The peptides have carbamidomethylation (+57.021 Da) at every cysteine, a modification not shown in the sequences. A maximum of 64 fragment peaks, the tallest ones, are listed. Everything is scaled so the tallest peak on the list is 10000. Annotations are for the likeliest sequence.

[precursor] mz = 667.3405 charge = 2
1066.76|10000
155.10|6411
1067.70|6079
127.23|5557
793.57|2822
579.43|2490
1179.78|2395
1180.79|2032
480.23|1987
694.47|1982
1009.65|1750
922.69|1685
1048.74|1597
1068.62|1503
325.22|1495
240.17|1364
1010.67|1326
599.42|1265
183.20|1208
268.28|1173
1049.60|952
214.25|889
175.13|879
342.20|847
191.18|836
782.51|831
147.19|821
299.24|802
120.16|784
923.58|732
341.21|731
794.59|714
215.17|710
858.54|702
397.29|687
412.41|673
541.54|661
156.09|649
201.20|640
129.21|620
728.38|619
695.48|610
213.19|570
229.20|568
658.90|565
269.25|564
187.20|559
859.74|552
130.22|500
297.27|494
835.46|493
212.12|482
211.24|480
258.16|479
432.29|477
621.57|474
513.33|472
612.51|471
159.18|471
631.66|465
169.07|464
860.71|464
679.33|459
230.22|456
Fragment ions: y1 +R at 175.13, y4 +TFG at 480.23, y5 +V at 579.43, y6 +D at 694.47, y7 +V at 793.57, y7 2+ at 397.29, y8 +E at 922.69, y9 +S at 1009.65, y10 +G at 1066.76, y11 +I at 1179.78, b2 +GP at 155.10, b3 +I at 268.28, b4 +G at 325.22, b5 +S at 412.41, b6 +E at 541.54, y2-H2O at 214.25, y10-H2O at 1048.74, a2 at 127.23, a3 at 240.17, a4 at 297.27, a6 at 513.33, a7 at 612.51, imm. F at 120.16, y6 isotope at 695.48, y7 isotope at 794.59, y8 isotope at 923.58, y9 isotope at 1010.67, y10-H2O isotope at 1049.60, y10 isotope at 1067.70, y11 isotope at 1180.79
Assignment: GPIGSEVDVTFGR 99%
Theoretical neutral mass: 1332.6674 Da
Error: -0.7 ppm
Cleavages seen: 9 of 12
Protein match: Carboxyl-terminal protease, putative (DR_1551, Q9RU43)
Protein positions: 167-179
Organism: Deinococcus radiodurans
Order not fixed by the main ion series: G1-P2, T10-G12

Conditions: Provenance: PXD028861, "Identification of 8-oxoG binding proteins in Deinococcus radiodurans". Source organism: Deinococcus radiodurans R1 = ATCC 13939 = DSM 20539. Proteolysis was carried out with trypsin. Method used for fragmentation: HCD. Fragment m/z values are accurate only to about 0.5.